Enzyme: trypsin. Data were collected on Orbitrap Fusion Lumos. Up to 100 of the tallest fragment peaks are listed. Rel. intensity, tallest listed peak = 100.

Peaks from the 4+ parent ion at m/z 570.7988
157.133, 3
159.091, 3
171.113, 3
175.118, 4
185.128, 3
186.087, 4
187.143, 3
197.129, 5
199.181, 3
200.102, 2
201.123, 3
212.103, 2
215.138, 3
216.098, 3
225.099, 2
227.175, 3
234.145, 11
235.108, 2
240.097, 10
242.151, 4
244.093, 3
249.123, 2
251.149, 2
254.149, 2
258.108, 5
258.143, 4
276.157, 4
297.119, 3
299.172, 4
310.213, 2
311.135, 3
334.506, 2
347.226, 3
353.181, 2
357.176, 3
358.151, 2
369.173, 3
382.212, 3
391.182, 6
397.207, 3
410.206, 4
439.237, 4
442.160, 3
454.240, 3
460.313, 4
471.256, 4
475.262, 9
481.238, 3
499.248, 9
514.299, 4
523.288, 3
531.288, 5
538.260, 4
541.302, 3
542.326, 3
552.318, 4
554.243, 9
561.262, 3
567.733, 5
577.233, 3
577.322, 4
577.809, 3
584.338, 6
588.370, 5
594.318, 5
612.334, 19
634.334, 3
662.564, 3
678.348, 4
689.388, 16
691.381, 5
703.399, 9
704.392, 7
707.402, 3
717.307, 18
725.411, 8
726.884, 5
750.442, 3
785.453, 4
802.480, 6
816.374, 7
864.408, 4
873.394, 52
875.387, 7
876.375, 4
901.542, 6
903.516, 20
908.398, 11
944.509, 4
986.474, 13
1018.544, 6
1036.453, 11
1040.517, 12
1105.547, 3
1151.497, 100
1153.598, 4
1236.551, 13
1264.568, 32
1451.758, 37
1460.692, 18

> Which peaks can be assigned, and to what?
175.118 y1 +R | 475.262 y4 +NVS | 689.388 y6 +LT | 802.480 y7 +L | 903.516 y8 +T | 251.149 b2 +HL | 908.398 b8 | 1036.453 b9 +Q | 1151.497 b10 +D | 1264.568 b11 +I | 785.453 y7-17 | 567.733 b10-17^2 | 1460.692 b13-18 | 357.176 int(QDI)

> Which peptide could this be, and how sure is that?
HLDSHGFNQDILTLLTNVSR - 99%

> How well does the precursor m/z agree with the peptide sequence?
The calculated m/z is 570.7987, so the error is +0.1 ppm.

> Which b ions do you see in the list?
b2, b8, b9, b10 and b11.

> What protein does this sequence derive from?
Caspase family p20 domain-containing protein (g.31223, A0A1B6GQ06, Cuerna arida), residues 218 to 237; the same sequence is also encoded elsewhere (other genes: 1).